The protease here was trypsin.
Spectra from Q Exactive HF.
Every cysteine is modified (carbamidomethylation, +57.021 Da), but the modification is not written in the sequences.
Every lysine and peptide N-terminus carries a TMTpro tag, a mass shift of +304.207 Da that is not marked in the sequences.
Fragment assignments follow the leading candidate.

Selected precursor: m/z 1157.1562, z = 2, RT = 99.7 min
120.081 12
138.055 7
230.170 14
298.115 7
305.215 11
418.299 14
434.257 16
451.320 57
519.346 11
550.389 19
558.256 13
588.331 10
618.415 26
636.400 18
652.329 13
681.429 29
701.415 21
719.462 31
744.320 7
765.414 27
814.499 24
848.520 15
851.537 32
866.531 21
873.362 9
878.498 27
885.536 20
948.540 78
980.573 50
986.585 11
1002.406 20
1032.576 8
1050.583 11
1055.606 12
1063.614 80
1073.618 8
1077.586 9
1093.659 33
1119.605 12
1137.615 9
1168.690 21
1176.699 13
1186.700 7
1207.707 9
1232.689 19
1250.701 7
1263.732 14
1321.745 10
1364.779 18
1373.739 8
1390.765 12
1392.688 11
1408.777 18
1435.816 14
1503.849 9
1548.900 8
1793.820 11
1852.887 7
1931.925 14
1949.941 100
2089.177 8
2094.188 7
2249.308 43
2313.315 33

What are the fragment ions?
  1063.614 y7
  451.320 y1
  2313.315 parent
  851.537 y5
  681.429 y3
  765.414 b4
  878.498 b5
  814.499 b5-CH4SO
  701.415 b4-CH4SO
  885.536 b6-CH4SO
  550.389 y2
  1232.689 b9-H2O
  1364.779 y10
  434.257 b1
  1435.816 y11
  1263.732 y9
  1176.699 y8
  652.329 b3
  1119.605 b8-H2O
  986.585 b7-CH4SO
  305.215 tag ion
  1050.583 b7
  588.331 b3-CH4SO
  1137.615 b8
  1032.576 b7-H2O
  1548.900 y12
  1073.618 b8-CH4SO
  1250.701 b9
  1186.700 b9-CH4SO

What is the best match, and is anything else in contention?
#1 EM(ox)ALLATSLPDGIMVK [0.99]

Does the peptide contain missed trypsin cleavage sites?
No.

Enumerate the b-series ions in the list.
b1, b3, b4, b5, b7, b8 and b9.